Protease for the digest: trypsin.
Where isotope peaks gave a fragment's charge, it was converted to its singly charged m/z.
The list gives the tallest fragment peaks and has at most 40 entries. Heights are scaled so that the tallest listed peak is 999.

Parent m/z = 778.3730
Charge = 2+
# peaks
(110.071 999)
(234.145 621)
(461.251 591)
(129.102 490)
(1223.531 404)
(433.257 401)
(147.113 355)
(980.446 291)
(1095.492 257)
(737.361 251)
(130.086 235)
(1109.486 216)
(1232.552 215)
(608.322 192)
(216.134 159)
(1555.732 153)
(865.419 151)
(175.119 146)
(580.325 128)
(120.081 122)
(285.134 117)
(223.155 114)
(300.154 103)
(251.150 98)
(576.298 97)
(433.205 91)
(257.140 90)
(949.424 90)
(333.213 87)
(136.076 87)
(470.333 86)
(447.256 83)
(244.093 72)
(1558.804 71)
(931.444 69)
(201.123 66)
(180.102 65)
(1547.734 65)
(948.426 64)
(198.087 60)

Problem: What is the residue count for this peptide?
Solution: It has 13 residues.

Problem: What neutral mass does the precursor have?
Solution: 1554.731 Da, calculated as (m/z − 1.00728) × 2.

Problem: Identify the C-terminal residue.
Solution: K, lysine.

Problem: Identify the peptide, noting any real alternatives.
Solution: [Gln->pyro-Glu]-QVLHFEQDENVSK (almost certain)

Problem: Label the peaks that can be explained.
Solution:
| m/z | ion |
|---|---|
| 110.071 | Imm-H |
| 120.081 | Imm-F |
| 129.102 | y(1)-H2O |
| 130.086 | y(1)-NH3 |
| 147.113 | y(1) |
| 216.134 | y(2)-H2O |
| 223.155 | int. LH-CO |
| 234.145 | y(2) |
| 244.093 | int. QD |
| 251.150 | int. LH |
| 257.140 | int. HF-CO |
| 285.134 | int. HF |
| 333.213 | y(3) |
| 433.257 | a(4) |
| 447.256 | y(4) |
| 461.251 | b(4) |
| 576.298 | y(5) |
| 580.325 | a(5) |
| 608.322 | b(5) |
| 737.361 | b(6) |
| 865.419 | b(7) |
| 948.426 | y(8) |
| 980.446 | b(8) |
| 1095.492 | y(9) |
| 1109.486 | b(9) |
| 1223.531 | b(10) |
| 1232.552 | y(10) |
| 1555.732 | precursor |

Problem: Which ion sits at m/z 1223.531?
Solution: That's b(10) at m/z 1223.531, in other words the first 10 residues (QVLHFEQDEN), charge 1+.

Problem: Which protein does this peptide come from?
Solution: Ubiquitin activating enzyme 4 (SFRICE_017542, A0A2H1W8W7, Spodoptera frugiperda), residues 134 to 146 (not unique: other genes encoding it, 1).

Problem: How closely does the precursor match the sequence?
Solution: The calculated m/z comes out at 778.3730, for an error of 0.0 ppm.

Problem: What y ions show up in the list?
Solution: y1, y2, y3, y4, y5, y8, y9 and y10.